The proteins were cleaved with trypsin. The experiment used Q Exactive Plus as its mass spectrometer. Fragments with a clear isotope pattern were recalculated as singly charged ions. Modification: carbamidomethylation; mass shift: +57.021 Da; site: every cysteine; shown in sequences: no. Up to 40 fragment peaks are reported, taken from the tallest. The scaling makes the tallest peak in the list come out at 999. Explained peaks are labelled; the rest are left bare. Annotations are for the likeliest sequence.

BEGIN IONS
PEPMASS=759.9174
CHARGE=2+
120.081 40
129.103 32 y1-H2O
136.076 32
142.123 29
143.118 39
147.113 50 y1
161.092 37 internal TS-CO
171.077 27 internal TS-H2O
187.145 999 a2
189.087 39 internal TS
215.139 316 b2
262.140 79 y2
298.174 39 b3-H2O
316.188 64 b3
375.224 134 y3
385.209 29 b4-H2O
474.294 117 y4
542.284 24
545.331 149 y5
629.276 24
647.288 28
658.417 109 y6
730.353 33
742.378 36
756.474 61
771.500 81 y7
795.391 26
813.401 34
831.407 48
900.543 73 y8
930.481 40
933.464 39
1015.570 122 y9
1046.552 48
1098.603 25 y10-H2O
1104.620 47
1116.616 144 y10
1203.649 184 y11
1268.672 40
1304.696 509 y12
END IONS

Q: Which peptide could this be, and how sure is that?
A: TITSTDELLAVLDK - firm, 99%

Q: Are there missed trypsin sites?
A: No missed sites.